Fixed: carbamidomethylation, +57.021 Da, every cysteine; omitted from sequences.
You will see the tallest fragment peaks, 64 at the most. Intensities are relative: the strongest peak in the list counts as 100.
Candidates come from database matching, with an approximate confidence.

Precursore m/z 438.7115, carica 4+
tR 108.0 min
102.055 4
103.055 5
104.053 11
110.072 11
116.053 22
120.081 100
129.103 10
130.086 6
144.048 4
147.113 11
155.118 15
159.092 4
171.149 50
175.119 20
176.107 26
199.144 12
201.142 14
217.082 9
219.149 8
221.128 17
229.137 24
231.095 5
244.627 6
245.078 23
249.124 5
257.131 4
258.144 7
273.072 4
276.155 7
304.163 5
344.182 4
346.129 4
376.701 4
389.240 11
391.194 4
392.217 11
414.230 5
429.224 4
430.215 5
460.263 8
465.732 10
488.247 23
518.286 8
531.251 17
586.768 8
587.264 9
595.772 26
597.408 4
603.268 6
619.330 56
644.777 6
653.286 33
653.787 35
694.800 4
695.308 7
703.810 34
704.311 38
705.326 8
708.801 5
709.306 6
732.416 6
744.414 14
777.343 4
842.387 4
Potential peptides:
1. VVFTDEMAHFDRER 0.99
Modified residues: none
Molecular formula: C76H114N22O24S
Calculated mass: 1750.8097 Da
Error: +4.1 ppm
Cleavages seen: 10 of 13
Protein: Catalase (CAT, P04040)
Residues whose order the peaks leave open: H9-D11
Peaks accounted for:
m/z 102.055: E immonium
m/z 104.053: M immonium
m/z 110.072: H immonium
m/z 120.081: F immonium
m/z 171.149: a2
m/z 175.119: y1
m/z 199.144: b2
m/z 217.082: internal TD
m/z 221.128: internal FT-CO
m/z 245.078: internal DE
m/z 249.124: internal FT
m/z 304.163: y2
m/z 430.215: y6++
m/z 460.263: y3
m/z 465.732: y7++
m/z 531.251: y8++
m/z 586.768: y9-H2O++
m/z 587.264: y9-NH3++
m/z 595.772: y9++
m/z 644.777: y10-NH3++
m/z 653.286: y10++
m/z 653.787: y10++ M+1
m/z 694.800: y11-H2O++
m/z 703.810: y11++
m/z 704.311: y11++ M+1
m/z 705.326: y5-NH3
m/z 777.343: y12++
m/z 842.387: y6-NH3

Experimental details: Material from Homo sapiens was analysed. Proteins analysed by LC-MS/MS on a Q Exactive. The sample: method: Q Exactive, LC-MS/MS. The technique used to fragment the peptides was HCD.